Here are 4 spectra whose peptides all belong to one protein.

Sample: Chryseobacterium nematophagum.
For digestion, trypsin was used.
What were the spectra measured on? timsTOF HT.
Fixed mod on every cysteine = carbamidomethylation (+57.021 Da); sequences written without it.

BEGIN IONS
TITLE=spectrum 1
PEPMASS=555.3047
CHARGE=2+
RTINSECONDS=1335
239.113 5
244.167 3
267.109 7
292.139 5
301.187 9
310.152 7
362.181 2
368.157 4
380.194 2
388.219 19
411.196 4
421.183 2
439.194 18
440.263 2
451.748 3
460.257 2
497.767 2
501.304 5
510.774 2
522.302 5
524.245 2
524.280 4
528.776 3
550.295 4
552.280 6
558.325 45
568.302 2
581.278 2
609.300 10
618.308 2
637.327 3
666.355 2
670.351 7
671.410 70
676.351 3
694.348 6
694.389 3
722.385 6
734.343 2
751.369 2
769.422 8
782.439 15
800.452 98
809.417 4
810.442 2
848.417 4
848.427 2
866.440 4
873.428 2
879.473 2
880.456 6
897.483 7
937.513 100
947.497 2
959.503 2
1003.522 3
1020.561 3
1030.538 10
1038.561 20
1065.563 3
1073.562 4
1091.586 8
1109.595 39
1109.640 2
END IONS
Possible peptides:
  ATHEIGISGPK (confidence 99%)
Fragment ions: 244.167 y_2; 301.187 y_3; 388.219 y_4; 501.304 y_5; 558.325 y_6; 671.410 y_7; 800.452 y_8; 937.513 y_9; 1038.561 y_10; 310.152 b_3; 439.194 b_4; 552.280 b_5; 609.300 b_6; 722.385 b_7; 809.417 b_8; 866.440 b_9; 782.439 y_8-H2O; 460.257 y_9-H2O^2+; 510.774 y_10-H2O^2+; 292.139 b_3-H2O; 421.183 b_4-H2O; 848.427 b_9-H2O; 524.280 a_5; 694.389 a_7; 1109.595 precursor; 239.113 int. TH; 267.109 int. HE; 362.181 int. HEI-H2O; 368.157 int. THE; 380.194 int. HEI

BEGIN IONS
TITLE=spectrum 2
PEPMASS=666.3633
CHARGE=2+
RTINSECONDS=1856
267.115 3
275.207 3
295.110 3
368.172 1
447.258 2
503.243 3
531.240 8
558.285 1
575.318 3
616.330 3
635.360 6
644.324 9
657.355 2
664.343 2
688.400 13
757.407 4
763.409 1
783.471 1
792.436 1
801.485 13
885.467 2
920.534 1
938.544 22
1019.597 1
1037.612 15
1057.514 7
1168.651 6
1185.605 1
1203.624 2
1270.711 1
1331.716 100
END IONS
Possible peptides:
  YMVHIIQGDKK (confidence 99%)
Fragment ions: 275.207 y_2; 447.258 y_4; 575.318 y_5; 688.400 y_6; 801.485 y_7; 938.544 y_8; 1037.612 y_9; 1168.651 y_10; 295.110 b_2; 531.240 b_4; 644.324 b_5; 757.407 b_6; 885.467 b_7; 1057.514 b_9; 1185.605 b_10; 558.285 y_5-NH3; 783.471 y_7-H2O; 920.534 y_8-H2O; 1019.597 y_9-H2O; 267.115 a_2; 503.243 a_4; 616.330 a_5; 657.355 precursor-H2O^2+; 1331.716 precursor

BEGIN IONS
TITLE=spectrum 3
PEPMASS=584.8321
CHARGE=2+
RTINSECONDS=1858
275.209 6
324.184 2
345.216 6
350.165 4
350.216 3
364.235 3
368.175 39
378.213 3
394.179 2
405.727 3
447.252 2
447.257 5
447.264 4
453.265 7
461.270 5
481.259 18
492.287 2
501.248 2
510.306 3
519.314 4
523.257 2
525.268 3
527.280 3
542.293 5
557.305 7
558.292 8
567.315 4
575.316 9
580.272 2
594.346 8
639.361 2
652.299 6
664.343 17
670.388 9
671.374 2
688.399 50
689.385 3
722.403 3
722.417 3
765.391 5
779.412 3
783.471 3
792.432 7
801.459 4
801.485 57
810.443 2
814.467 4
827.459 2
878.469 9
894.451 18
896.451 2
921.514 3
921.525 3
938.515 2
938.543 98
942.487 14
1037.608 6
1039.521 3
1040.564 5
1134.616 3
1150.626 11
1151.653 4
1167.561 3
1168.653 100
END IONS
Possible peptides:
  MVHIIQGDKK (confidence 99%)
Fragment ions: 275.209 y_2; 447.257 y_4; 575.316 y_5; 688.399 y_6; 801.485 y_7; 938.543 y_8; 1037.608 y_9; 519.314 y_9^2+; 368.175 b_3; 481.259 b_4; 594.346 b_5; 722.403 b_6; 894.451 b_8; 557.305 y_5-H2O; 558.292 y_5-NH3; 670.388 y_6-H2O; 671.374 y_6-NH3; 783.471 y_7-H2O; 921.514 y_8-NH3; 510.306 y_9-H2O^2+; 350.165 b_3-H2O; 453.265 a_4; 1168.653 precursor; 350.216 int. VHI; 364.235 int. HII

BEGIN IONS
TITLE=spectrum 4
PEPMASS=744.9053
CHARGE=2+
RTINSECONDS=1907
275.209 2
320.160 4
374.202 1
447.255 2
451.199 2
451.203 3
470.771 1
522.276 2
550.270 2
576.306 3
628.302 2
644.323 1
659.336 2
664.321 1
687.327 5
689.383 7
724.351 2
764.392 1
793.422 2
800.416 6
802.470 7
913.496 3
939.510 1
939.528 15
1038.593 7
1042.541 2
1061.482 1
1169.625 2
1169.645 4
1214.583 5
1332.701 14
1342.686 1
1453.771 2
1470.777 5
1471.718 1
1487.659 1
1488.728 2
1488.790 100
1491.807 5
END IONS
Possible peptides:
  GVYMVHIIQ(+0.98)GDKK (confidence 99%)
Fragment ions: 275.209 y_2; 447.255 y_4; 576.306 y_5; 689.383 y_6; 802.470 y_7; 939.528 y_8; 1038.593 y_9; 1169.625 y_10; 1332.701 y_11; 320.160 b_3; 451.199 b_4; 550.270 b_5; 687.327 b_6; 800.416 b_7; 913.496 b_8; 1042.541 b_9; 1214.583 b_11; 1342.686 b_12; 522.276 a_5; 659.336 a_6; 1488.790 precursor

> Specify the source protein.
T9SS C-terminal target domain-containing protein (D1632_13800, A0A3M7L7E8).

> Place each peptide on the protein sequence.
ATHEIGISGPK (346-356), GVYMVHIIQGDKK (412-424), YMVHIIQGDKK (414-424), MVHIIQGDKK (415-424).

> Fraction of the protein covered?
covered=24; length=432 residues; coverage=6%